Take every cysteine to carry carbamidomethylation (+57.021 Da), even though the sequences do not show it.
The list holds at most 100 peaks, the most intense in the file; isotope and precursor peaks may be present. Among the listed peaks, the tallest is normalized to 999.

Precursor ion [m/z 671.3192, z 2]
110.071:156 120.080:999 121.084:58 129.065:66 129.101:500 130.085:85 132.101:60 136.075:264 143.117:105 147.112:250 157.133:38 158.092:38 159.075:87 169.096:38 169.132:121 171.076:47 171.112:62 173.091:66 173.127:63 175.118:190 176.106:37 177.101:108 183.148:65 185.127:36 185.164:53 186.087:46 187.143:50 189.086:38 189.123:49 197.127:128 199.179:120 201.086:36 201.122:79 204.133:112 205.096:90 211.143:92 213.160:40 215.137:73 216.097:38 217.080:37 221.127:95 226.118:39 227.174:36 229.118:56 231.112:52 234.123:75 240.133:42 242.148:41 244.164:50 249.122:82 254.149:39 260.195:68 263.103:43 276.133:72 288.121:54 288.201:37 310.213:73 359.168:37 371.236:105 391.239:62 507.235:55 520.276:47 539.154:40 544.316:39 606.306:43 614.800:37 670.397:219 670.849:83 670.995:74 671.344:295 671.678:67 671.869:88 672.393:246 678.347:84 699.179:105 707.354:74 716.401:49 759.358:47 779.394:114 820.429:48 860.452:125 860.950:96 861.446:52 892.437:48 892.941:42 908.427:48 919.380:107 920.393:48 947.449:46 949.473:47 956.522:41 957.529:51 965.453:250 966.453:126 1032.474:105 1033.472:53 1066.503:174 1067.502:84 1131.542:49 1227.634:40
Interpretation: GAFTGETSAEMLK (99%)
Modifications: none
Chemical formula: C57H92N14O21S
Backbone bonds with an ion: 10 of 12
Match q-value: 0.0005
Cleavage: one end was not made by the enzyme
Residues whose order the peaks leave open: G1-A2, S8-A9
Explained peaks: {"120.080": "F immonium", "129.101": "y1-H2O", "965.453": "y9", "147.112": "y1", "1066.503": "y10", "966.453": "y9 isotope", "779.394": "y7", "130.085": "y1-NH3", "678.347": "y6", "1067.502": "y10 isotope", "276.133": "b3", "260.195": "y2", "129.065": "b2", "391.239": "y3", "121.084": "F immonium isotope", "908.427": "y8", "520.276": "y4", "947.449": "y9-H2O", "359.168": "b4-H2O"}

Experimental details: Recorded for this sample: organism: human gut metagenome; material: feces (ex vivo cultured gut microbiota). Cleaved with trypsin. The spectra come from Orbitrap Exploris 480, and fragmentation was by HCD.